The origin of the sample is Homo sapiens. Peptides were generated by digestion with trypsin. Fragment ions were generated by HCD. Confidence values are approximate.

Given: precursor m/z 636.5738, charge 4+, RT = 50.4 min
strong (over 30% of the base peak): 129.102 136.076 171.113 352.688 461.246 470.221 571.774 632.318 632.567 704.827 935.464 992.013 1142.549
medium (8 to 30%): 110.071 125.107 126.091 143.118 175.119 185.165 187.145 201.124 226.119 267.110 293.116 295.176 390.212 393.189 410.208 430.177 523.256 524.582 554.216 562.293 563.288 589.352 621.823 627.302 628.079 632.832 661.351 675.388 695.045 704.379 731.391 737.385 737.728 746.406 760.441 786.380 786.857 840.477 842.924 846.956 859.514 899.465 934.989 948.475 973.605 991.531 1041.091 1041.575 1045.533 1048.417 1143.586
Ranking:
#1 [+42.0106]-KYEVLALLYHEPPEDDKASQR, probability 99%
Modified residues: acetylation on the N-terminus | Elemental formula: C114H175N29O37 | Calculated monoisotopic mass: 2542.2704 Da | Bond coverage: 15 of 20 | Taxon: Homo sapiens
Fragment annotation:
110.071 imm H
136.076 imm Y
143.118 a1
171.113 b1
175.119 y1
267.110 HE internal
293.116 YE internal
295.176 y5^2
352.688 y6^2
390.212 y3
410.208 y7^2
430.177 YHE internal
461.246 y4
470.221 y12^3
523.256 y9^2
524.582 y13^3
562.293 b4
571.774 y10^2
589.352 y5
627.302 y11-H2O^2
632.318 precursor-NH3^4
632.567 precursor-NH3^4 iso1
661.351 y17^3
704.379 y6
704.827 y12^2
737.385 y19^3
746.406 b6
859.514 b7
1142.549 y10